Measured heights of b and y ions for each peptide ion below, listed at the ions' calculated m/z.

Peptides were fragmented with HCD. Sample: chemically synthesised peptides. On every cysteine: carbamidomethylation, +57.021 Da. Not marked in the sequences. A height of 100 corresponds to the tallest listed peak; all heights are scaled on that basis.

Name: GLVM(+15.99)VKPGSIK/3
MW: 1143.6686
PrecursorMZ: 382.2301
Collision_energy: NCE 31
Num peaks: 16
147.113 71 y1
171.113 31 b2
251.155 32 y5++
260.197 38 y2
270.181 7 b3
315.203 1 y6++
347.229 1 y3
364.737 8 y7++
404.250 7 y4
438.255 42 y8++
487.789 100 y9++
501.303 58 y5
629.398 12 y6
644.380 6 b6
728.466 30 y7
875.502 2 y8

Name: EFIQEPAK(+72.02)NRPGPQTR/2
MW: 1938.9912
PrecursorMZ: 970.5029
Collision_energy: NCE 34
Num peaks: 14
175.119 29 y1
276.167 5 y2
277.118 46 b2
390.202 11 b3
501.278 8 y4
518.261 6 b4
647.355 100 y11++
655.352 52 y6
711.876 9 y12++
832.447 5 y14++
905.982 19 y15++
925.496 5 y8
1285.654 14 b10
1293.702 8 y11

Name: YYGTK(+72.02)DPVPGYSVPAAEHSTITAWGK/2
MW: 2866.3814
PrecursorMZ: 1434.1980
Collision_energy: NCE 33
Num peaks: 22
204.134 12 y2
327.134 19 b2
384.155 9 b3
390.214 29 y3
461.251 12 y4
485.203 11 b4
562.298 26 y5
675.382 8 y6
685.319 8 b5
776.430 12 y7
800.346 45 b6
834.401 9 b15++
863.462 19 y8
897.399 8 b7
936.468 26 y18++
996.467 37 b8
1000.521 20 y9
1129.564 15 y10
1200.601 13 y11
1368.691 100 y13
1554.791 18 y15
1871.929 53 y18

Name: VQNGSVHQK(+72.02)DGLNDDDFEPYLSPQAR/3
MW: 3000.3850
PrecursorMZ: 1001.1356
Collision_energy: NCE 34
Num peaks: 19
175.119 20 y1
228.134 10 b2
342.177 3 b3
374.215 3 y3
466.253 8 y8++
471.267 23 y4
558.299 24 y5
671.383 15 y6
722.358 3 b7
834.447 12 y7
850.417 4 b8
931.500 100 y8
1050.533 6 b9
1060.542 13 y9
1165.560 3 b10
1207.611 7 y10
1222.581 5 b11
1322.638 7 y11
1335.665 7 b12

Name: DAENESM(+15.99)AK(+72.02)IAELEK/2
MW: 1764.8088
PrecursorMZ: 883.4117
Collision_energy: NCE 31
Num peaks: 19
147.113 83 y1
187.071 64 b2
316.114 66 b3
389.239 63 y3
430.157 14 b4
518.282 38 y4
559.199 31 b5
560.800 10 y9++
589.319 100 y5
646.231 5 b6
702.403 47 y6
810.359 10 b14++
902.519 30 y7
973.556 73 y8
1064.420 5 b9
1120.592 17 y9
1177.504 4 b10
1207.624 66 y10
1579.752 1 y13

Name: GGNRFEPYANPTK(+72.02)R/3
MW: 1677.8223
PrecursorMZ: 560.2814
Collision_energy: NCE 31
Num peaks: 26
115.050 2 b2
175.119 14 y1
193.101 1 b4++
229.093 1 b3
238.645 1 y3++
287.171 39 y4++
331.156 4 b6++
344.193 5 y5++
375.235 8 y2
379.683 29 b7++
385.194 7 b4
461.214 12 b8++
476.283 12 y3
496.733 16 b9++
509.769 4 y8++
532.263 5 b5
553.754 4 b10++
573.336 100 y4
652.805 1 b12++
661.305 39 b6
687.378 38 y5
758.416 26 y6
921.421 24 b8
992.458 15 b9
1018.532 2 y8
1106.501 6 b10

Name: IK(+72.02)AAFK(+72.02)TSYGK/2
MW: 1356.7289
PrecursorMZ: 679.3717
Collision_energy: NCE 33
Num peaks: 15
147.113 17 y1
204.134 12 y2
314.207 43 b2
367.198 11 y3
385.245 22 b3
451.735 1 y7++
454.230 21 y4
456.282 8 b4
555.277 42 y5
622.830 6 y10++
755.393 21 y6
902.462 26 y7
973.499 43 y8
1044.536 100 y9
1244.652 16 y10

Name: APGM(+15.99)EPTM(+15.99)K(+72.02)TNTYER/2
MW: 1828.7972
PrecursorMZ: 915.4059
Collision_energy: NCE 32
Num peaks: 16
169.097 30 b2
175.119 100 y1
226.119 29 b3
304.162 29 y2
373.154 24 b4
467.225 31 y3
502.197 49 b5
568.273 5 y4
664.811 28 y10++
682.315 16 y5
783.363 47 y6
879.887 9 y14++
983.479 37 y7
1130.515 6 y8
1328.615 85 y10
1457.658 28 y11

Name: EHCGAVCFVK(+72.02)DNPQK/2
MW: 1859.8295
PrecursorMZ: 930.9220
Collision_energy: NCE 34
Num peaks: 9
267.109 100 b2
275.171 16 y2
372.224 68 y3
484.161 36 b4
486.267 17 y4
601.294 22 y5
801.410 23 y6
900.479 19 y7
1047.547 20 y8

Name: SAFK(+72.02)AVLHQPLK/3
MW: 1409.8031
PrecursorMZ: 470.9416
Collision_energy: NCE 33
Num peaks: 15
147.113 69 y1
159.076 62 b2
260.197 11 y2
306.145 12 b3
311.687 27 y5++
357.250 77 y3
368.229 13 y6++
453.282 17 y8++
485.308 20 y4
553.340 61 y9++
622.367 57 y5
626.874 27 y10++
735.451 76 y6
834.520 49 y7
905.557 100 y8

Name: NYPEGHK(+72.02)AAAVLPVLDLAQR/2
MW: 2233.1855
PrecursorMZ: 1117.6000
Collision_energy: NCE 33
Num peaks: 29
175.119 22 y1
278.114 5 b2
303.178 3 y2
374.215 8 y3
375.166 4 b3
487.299 68 y4
602.326 10 y5
698.289 17 b6
715.410 9 y6
814.478 5 y7
837.489 9 y15++
898.405 22 b7
911.531 92 y8
930.521 4 y17++
969.442 18 b8
979.047 42 y18++
1024.615 47 y9
1040.480 14 b9
1060.579 7 y19++
1111.517 11 b10
1123.683 37 y10
1194.720 54 y11
1210.585 11 b11
1265.758 62 y12
1323.669 14 b12
1336.795 100 y13
1536.911 42 y14
1730.991 5 y16
1860.034 5 y17